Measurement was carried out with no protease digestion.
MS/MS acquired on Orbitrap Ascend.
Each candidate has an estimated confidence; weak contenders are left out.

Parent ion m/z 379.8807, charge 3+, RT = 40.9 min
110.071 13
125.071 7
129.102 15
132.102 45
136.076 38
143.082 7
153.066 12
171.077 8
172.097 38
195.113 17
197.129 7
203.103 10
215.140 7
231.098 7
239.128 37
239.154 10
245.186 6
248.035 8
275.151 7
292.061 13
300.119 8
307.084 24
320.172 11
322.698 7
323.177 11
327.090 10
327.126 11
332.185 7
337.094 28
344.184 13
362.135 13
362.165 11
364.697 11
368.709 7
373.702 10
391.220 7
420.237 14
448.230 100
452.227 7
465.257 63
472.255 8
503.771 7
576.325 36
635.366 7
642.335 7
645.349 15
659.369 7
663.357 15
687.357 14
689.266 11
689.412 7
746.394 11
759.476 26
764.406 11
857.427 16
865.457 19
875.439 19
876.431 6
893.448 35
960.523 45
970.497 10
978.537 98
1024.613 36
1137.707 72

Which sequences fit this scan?
RYQKSTELL - 0.99

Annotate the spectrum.
132.102 [y1]; 136.076 [immonium Y]; 245.186 [y2]; 320.172 [b2]; 323.177 [b5-H2O++]; 332.185 [b5++]; 344.184 [int. TEL]; 373.702 [b6-H2O++]; 420.237 [a3]; 448.230 [b3]; 503.771 [b8++]; 576.325 [b4]; 635.366 [a5]; 645.349 [b5-H2O]; 663.357 [b5]; 746.394 [b6-H2O]; 764.406 [b6]; 865.457 [a7]; 875.439 [b7-H2O]; 893.448 [b7]

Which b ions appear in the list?
b2, b3, b4, b5, b6, b7 and b8.